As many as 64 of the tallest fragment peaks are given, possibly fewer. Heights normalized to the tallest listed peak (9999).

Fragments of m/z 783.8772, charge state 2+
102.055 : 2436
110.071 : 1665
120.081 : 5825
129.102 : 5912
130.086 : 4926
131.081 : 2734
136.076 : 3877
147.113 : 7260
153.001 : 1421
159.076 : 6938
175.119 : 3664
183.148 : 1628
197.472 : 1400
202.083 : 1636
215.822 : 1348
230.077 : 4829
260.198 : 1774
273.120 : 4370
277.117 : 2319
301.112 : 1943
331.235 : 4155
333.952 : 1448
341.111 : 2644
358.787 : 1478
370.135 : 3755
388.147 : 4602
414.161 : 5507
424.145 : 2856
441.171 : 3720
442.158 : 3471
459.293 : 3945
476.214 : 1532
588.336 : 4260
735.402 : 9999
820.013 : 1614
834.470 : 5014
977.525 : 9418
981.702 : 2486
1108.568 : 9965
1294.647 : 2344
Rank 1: TGNDAME[Methyl]VFEQALK
Estimated confidence: 90%
Modified residues: methylation on E7
Elemental formula: C67H107N17O24S
Precursor mass error: +0.2 ppm
Intensity explained: 78%
Cleavages seen: 12 of 13
Protein: Small ribosomal subunit protein uS7 (rpsG, P21469)
Residues the ladder does not order: T1-G2
Annotated peaks: {"imm. E": 102.055, "imm. F": 120.081, "y1-H2O": 129.102, "y1-NH3": 130.086, "a2": 131.081, "y1": 147.113, "b2": 159.076, "internal ND-CO": 202.083, "internal ND": 230.077, "y2": 260.198, "b3": 273.120, "internal FE": 277.117, "internal NDA": 301.112, "y3": 331.235, "b4-H2O": 370.135, "b4": 388.147, "b5-H2O": 441.171, "b5-NH3": 442.158, "y4": 459.293, "internal FEQA": 476.214, "y5": 588.336, "y6": 735.402, "y7": 834.470, "y8": 977.525, "y9": 1108.568, "y11": 1294.647}

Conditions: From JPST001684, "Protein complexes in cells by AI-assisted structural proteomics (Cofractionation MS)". Sample source (organism): Bacillus subtilis subsp. subtilis str. 168. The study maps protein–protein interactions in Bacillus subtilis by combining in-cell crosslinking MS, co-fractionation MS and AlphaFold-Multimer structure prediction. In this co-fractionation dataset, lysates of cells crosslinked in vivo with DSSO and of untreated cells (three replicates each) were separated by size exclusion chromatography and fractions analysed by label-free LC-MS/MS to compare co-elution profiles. Sample conditions: strain: 168. Digestion of the proteins employed trypsin. Data were collected on Q Exactive.